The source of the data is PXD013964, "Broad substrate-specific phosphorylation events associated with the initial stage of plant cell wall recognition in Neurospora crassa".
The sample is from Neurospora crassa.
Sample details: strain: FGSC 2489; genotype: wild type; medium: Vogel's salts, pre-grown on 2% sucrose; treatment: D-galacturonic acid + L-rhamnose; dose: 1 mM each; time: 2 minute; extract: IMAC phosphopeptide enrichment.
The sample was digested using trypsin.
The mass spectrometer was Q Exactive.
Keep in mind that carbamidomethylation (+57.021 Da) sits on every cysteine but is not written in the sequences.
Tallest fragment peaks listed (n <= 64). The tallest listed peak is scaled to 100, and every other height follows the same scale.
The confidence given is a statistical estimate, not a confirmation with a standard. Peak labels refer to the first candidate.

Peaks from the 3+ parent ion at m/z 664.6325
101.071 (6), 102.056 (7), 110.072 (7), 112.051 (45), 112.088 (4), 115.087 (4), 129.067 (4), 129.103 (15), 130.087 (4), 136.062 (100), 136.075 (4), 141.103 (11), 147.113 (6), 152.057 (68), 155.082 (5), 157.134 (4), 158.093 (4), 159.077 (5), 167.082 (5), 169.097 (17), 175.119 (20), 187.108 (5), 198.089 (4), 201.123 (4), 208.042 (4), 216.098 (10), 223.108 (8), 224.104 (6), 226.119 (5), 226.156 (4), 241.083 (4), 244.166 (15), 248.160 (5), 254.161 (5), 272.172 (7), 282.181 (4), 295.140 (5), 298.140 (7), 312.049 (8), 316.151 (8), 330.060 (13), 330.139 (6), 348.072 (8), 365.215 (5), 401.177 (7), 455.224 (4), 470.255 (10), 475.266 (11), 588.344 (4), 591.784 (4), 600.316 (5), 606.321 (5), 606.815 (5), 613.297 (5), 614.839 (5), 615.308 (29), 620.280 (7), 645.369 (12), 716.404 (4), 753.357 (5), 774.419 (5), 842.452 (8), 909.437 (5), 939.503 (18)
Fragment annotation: 101.071 is Q immonium | 102.056 is E immonium | 112.088 is R-NH3 immonium | 158.093 is y1-NH3 | 175.119 is y1 | 198.089 is b2-H2O | 216.098 is b2 | 330.139 is b3 | 401.177 is b4 | 470.255 is y11-H3PO4++ | 475.266 is y5 | 588.344 is y6 | 645.369 is y7 | 716.404 is y8 | 842.452 is y10-H3PO4 | 939.503 is y11-H3PO4
Possible sequences:
* TNNAPAEEQPGS[+79.9663]AGLSAAAR (prob. 0.99)
Modified residues: phosphorylation on S12 | Molecular formula: C77H127N26O34P | Theoretical neutral mass: 1990.8746 Da | Precursor mass error: +0.6 ppm | Matched intensity: 21% | Cleavages seen: 8 of 19 | Protein match: Mapkkk cascade protein kinase regulator ste50 (ty-1, Q7RXY9) | Protein positions: 448-467 | Residues whose order the peaks leave open: T1-N2, P5-S12, S16-A19